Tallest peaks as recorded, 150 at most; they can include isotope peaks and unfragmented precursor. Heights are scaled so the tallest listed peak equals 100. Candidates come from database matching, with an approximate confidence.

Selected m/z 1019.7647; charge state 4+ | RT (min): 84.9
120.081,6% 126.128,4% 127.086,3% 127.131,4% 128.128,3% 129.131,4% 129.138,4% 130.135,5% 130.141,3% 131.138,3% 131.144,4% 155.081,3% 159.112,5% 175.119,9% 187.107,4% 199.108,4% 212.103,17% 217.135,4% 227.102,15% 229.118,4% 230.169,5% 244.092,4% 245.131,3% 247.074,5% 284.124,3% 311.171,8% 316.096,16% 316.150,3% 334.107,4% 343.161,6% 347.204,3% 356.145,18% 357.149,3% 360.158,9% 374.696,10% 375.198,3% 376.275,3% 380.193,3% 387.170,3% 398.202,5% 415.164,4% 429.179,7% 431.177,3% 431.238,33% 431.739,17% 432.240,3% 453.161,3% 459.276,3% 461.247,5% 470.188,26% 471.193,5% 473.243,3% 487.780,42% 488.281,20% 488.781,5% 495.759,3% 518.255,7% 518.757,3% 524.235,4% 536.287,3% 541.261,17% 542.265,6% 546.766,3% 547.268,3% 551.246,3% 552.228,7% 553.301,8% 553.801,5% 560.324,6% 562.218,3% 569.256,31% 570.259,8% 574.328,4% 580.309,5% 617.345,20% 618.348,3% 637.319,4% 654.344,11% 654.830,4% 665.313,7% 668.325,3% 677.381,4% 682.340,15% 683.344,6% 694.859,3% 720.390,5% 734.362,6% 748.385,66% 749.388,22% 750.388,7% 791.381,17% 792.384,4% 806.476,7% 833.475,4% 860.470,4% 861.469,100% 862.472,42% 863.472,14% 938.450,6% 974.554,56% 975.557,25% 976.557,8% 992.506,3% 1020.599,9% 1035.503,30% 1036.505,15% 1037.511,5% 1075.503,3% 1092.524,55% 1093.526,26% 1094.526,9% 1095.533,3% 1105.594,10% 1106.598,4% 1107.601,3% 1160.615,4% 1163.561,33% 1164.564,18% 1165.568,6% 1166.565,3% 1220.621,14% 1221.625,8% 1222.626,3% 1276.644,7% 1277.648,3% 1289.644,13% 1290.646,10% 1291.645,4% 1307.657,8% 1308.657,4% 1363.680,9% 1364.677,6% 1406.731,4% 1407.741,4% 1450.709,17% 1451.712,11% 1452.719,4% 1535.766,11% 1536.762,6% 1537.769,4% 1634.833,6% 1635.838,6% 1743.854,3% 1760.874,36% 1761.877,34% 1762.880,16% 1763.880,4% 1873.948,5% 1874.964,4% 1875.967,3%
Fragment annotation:
m/z 175.119: y1 +R
m/z 347.204: y3 +TA
m/z 461.247: y4 +N
m/z 574.328: y5 +L
m/z 734.362: y6 +C[+57.0215]
m/z 791.381: y7 +G
m/z 938.450: y8 +F
m/z 1035.503: y9 +P
m/z 518.255: y9++
m/z 1092.524: y10 +G
m/z 546.766: y10++
m/z 1163.561: y11 +A
m/z 1276.644: y12 +L
m/z 1363.680: y13 +S
m/z 682.340: y13++
m/z 1450.709: y14 +S
m/z 1760.874: y17 +PNV
m/z 1873.948: y18 +L
m/z 459.276: b3 +[+229.1629]-ASA
m/z 560.324: b4 +T
m/z 617.345: b5 +G
m/z 748.385: b6 +M
m/z 861.469: b7 +I
m/z 974.554: b8 +I
m/z 1105.594: b9 +M
m/z 1220.621: b10 +D
m/z 1307.657: b11 +S
m/z 1406.731: b12 +V
m/z 1535.766: b13 +E
m/z 1634.833: b14 +V
m/z 1075.503: y10-NH3
m/z 1743.854: y17-NH3
m/z 1289.644: b11-H2O
m/z 720.390: a6
m/z 833.475: a7
m/z 127.086: internal GP-CO
m/z 155.081: internal GP
m/z 159.112: internal SV-CO
m/z 187.107: internal SV
m/z 199.108: internal PE-CO
m/z 212.103: internal PN
m/z 217.135: internal MI-CO
m/z 227.102: internal PE
m/z 229.118: internal VE
m/z 244.092: internal EN
m/z 245.131: internal MI
m/z 247.074: internal MD
m/z 311.171: internal PNV
m/z 316.096: internal MDS-H2O
m/z 316.150: internal SVE
m/z 334.107: internal MDS
m/z 343.161: internal ENV
m/z 356.145: internal PEE
m/z 360.158: internal IMD
m/z 398.202: internal PNVS
m/z 431.177: internal DSVE
m/z 470.188: internal PEEN
m/z 473.243: internal IIMD
m/z 569.256: internal PEENV
m/z 120.081: imm. F
m/z 230.169: intact tag
m/z 126.128: tag reporter
m/z 127.131: tag reporter
m/z 128.128: tag reporter
m/z 129.131: tag reporter
m/z 129.138: tag reporter
m/z 130.135: tag reporter
m/z 130.141: tag reporter
m/z 131.138: tag reporter
m/z 131.144: tag reporter
m/z 357.149: internal PEE iso1
m/z 471.193: internal PEEN iso1
m/z 518.757: y9++ iso1
m/z 547.268: y10++ iso1
m/z 570.259: internal PEENV iso1
m/z 618.348: b5 iso1
m/z 749.388: b6 iso1
m/z 750.388: b6 iso2
m/z 792.384: y7 iso1
m/z 862.472: b7 iso1
m/z 863.472: b7 iso2
m/z 975.557: b8 iso1
m/z 976.557: b8 iso2
m/z 1036.505: y9 iso1
m/z 1037.511: y9 iso2
m/z 1093.526: y10 iso1
m/z 1094.526: y10 iso2
m/z 1095.533: y10 iso3
m/z 1106.598: b9 iso1
m/z 1107.601: b9 iso2
m/z 1164.564: y11 iso1
m/z 1165.568: y11 iso2
m/z 1166.565: y11 iso3
m/z 1221.625: b10 iso1
m/z 1222.626: b10 iso2
m/z 1277.648: y12 iso1
m/z 1290.646: b11-H2O iso1
m/z 1291.645: b11-H2O iso2
m/z 1308.657: b11 iso1
m/z 1364.677: y13 iso1
m/z 1407.741: b12 iso1
m/z 1451.712: y14 iso1
m/z 1452.719: y14 iso2
m/z 1536.762: b13 iso1
m/z 1537.769: b13 iso2
m/z 1635.838: b14 iso1
m/z 1761.877: y17 iso1
m/z 1762.880: y17 iso2
m/z 1763.880: y17 iso3
m/z 1874.964: y18 iso1
m/z 1875.967: y18 iso2
Match: [+229.1629]-ASATGMIIMDSVEVPEENVLPNVSSLAGPFGC[+57.0215]LNTAR [99%]
Modified residues: a TMT 6/10/11-plex tag on the N-terminus and carbamidomethylation on C32
Formula: C172[13C]4H288N45[15N]O58S3
Explained intensity: 81%
Bonds covered: 27 of 36
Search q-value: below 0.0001
Protein's organism: Mus musculus
Residues whose order the peaks leave open: A1-A3, P15-V19, P21-V23, T35-A36

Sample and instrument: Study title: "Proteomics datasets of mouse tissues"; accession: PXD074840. Sample: Mus musculus. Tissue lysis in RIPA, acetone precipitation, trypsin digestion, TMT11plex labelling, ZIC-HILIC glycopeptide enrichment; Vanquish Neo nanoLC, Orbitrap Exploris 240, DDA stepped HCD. Recorded for this sample: strain: C57BL/6N; sex: male and female mixed in TMT set. enzyme=trypsin. The measurements used Orbitrap Exploris 240 as the mass spectrometer and HCD for fragmentation.